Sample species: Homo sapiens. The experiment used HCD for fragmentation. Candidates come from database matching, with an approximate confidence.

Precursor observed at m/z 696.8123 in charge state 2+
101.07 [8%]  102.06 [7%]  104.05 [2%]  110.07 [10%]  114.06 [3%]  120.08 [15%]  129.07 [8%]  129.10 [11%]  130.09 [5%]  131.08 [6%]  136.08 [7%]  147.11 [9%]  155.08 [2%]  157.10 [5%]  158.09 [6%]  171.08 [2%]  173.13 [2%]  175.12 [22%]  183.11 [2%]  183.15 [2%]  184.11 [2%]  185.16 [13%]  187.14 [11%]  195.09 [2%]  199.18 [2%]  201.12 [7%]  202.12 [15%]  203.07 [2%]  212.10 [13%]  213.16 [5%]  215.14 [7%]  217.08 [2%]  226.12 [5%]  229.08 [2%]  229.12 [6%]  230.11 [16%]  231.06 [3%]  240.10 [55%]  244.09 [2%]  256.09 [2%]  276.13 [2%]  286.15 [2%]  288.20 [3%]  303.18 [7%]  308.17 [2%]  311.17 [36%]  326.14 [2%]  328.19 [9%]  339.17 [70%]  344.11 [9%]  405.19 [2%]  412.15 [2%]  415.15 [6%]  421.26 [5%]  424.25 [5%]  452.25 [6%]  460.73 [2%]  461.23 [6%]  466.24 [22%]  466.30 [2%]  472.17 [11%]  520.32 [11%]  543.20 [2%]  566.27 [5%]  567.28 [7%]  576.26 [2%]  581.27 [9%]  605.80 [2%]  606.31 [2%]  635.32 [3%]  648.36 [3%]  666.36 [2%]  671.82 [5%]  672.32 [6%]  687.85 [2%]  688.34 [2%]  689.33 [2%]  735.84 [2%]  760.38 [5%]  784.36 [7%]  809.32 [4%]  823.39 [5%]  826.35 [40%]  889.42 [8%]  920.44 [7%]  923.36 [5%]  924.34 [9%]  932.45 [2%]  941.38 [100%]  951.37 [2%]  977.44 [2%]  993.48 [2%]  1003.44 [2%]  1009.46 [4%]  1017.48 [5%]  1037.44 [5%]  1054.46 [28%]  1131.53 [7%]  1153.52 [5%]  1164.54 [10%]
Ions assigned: y1 +R 175.12; y2 +Q 303.18; y3 +Y 466.24; y4 +D 581.27; y6 +MN 826.35; y7 +D 941.38; y8 +I 1054.46; y9 +V 1153.52; b2 +[-17.0265]-QQ 240.10; b3 +V 339.17; b4 +I 452.25; b5 +D 567.28; y1-NH3 158.09; y2-NH3 286.15; y6-NH3 809.32; y7-H2O 923.36; y7-NH3 924.34; y8-NH3 1037.44; a2 212.10; a3 311.17; a4 424.25; internal VI-CO 185.16; internal ID-CO 201.12; internal VI 213.16; internal ID 229.12; internal VID 328.19; immonium Q 101.07; immonium M 104.05; immonium Y 136.08
Suggested sequence: [-17.0265]-QQVIDMNDYQR (prob. 99%)
Mods: cyclisation to pyroglutamate on the N-terminus
Formula: C58H89N17O21S
Monoisotopic mass: 1391.6140 Da
Error: -2.8 ppm
Intensity explained: 61%
Cleavages seen: 8 of 10
From protein: UDP-glucose 6-dehydrogenase (UGDH, O60701)
Observed mass: 1391.610 Da
Residues the ladder does not order: Q1-Q2, M6-N7